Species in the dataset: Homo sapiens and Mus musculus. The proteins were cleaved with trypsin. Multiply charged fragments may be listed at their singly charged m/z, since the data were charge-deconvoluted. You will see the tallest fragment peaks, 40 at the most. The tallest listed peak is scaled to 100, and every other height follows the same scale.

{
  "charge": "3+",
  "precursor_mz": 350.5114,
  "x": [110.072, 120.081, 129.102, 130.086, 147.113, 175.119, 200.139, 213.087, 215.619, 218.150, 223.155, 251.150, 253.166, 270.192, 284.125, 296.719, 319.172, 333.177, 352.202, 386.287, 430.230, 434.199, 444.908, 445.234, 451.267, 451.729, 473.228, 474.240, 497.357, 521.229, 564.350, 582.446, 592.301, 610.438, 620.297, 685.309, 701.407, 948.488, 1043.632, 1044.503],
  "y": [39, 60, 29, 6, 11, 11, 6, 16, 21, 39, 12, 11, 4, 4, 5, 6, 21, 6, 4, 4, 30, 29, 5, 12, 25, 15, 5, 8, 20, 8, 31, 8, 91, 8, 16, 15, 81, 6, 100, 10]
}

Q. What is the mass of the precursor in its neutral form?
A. 1048.512 Da, from (m/z − 1.00728) × 3.

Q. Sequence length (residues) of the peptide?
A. Peptide length = 9 residues.

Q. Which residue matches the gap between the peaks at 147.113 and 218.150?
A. Gap 71.037: alanine (A), residue mass 71.037.

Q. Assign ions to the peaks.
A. Imm-F (120.081) | y1-H2O (129.102) | y1-NH3 (130.086) | y1 (147.113) | y2-H2O (200.139) | y4++ (215.619) | y2 (218.150) | internal PDA (284.125) | y3 (333.177) | y4 (430.230) | y8++ (451.729) | internal C[+57.0215]RGV (473.228) | b4 (521.229) | a5 (592.301) | b5 (620.297)

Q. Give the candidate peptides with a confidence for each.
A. FC[+57.0215]RGVPDAK - 0.99

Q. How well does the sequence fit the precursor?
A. m/z calculated: 350.5114. Resulting error: 0.0 ppm.

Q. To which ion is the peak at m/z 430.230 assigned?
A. That's y4 at m/z 430.230, in other words the last 4 residues (PDAK), charge 1+.